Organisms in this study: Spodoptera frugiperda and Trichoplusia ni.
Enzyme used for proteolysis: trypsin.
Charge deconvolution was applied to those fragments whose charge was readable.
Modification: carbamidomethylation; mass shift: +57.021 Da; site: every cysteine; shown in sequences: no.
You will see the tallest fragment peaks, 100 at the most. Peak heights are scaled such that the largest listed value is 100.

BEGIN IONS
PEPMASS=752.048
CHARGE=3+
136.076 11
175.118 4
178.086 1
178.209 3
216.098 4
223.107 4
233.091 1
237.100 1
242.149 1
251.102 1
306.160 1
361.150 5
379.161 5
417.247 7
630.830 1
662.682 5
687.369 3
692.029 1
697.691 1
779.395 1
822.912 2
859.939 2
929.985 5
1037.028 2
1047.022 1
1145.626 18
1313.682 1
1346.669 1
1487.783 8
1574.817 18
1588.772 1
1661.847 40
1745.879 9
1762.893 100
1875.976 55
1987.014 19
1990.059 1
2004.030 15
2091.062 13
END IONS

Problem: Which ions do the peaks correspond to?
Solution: 136.076: Y immonium, 175.118: y1+, 216.098: SQ internal, 223.107: a2+, 233.091: b2-H2O+, 242.149: QL internal, 251.102: b2+, 361.150: b3-H2O+, 379.161: b3+, 417.247: y3+, 630.830: y10++, 687.369: y11++, 697.691: y18+++, 779.395: y13-NH3++, 822.912: y14-NH3++, 929.985: y16-NH3++, 1037.028: y18-H2O++, 1145.626: y9+, 1487.783: y12+, 1574.817: y13+, 1661.847: y14+, 1745.879: y15-NH3+, 1762.893: y15+, 1875.976: y16+, 1987.014: y17-NH3+, 2004.030: y17+, 2091.062: y18+

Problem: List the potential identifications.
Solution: YSQLTSSNLDSKLREDLER (99%)